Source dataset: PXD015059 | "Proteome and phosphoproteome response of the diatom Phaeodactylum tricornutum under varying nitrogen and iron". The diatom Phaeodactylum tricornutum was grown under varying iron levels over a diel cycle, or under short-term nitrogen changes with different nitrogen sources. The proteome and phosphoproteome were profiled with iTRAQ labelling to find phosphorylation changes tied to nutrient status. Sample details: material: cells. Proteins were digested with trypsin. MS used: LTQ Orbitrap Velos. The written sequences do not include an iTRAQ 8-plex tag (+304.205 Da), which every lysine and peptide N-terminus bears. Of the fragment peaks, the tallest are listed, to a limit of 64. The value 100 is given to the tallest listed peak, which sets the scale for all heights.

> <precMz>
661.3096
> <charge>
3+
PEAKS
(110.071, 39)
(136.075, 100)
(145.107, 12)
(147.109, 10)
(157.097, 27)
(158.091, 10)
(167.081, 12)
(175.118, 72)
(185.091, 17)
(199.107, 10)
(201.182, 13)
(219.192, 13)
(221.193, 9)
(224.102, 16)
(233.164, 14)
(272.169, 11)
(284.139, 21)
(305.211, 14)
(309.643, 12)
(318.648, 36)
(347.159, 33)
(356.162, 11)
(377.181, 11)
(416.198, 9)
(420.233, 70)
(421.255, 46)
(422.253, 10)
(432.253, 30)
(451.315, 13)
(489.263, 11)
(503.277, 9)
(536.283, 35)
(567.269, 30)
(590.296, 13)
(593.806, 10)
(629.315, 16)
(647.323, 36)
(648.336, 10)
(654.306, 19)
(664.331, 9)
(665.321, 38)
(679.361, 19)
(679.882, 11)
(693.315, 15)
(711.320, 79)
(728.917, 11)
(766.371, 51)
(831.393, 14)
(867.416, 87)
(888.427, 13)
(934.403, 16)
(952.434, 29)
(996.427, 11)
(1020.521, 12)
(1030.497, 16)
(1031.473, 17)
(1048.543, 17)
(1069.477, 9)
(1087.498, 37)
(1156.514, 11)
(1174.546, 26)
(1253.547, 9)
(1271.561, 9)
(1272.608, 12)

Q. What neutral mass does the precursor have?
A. Subtract 1.00728 from the m/z and multiply the result by 3: 1980.907 Da.

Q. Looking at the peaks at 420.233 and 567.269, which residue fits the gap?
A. Observed 147.036, residue mass 147.035, matched to methionine (M) with oxidation.

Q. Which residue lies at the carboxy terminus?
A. Arginine, R.

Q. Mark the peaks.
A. y1 at 175.118, y3 at 421.255, y4 at 536.283, y5 at 665.321, y6 at 766.371, y7 at 867.416, y8 at 1030.497, y9 at 1087.498, y10 at 1174.546, b1 at 420.233, b2 at 567.269, b3 at 654.306, b4 at 711.320, b7 at 952.434, y1-NH3 at 158.091, y5-H2O at 647.323, y9-H2O at 1069.477, y10-H2O at 1156.514, b2-CH4SO at 503.277, b4-H2O at 693.315, b7-CH4SO at 888.427, int PS-CO at 157.097, int PS-H2O at 167.081, int PS at 185.091, immonium Y at 136.075, whole tag at 305.211

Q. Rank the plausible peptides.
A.
1) DM(+15.99)SGPSGYTTEDFVR | 99%

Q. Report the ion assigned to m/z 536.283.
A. m/z 536.283, ion y4, the last 4 residues (DFVR), charge 1+.

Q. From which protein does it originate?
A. Isocitrate dehydrogenase [NAD(+)] 1, mitochondrial (IDH1, B7G620), residues 450 to 464.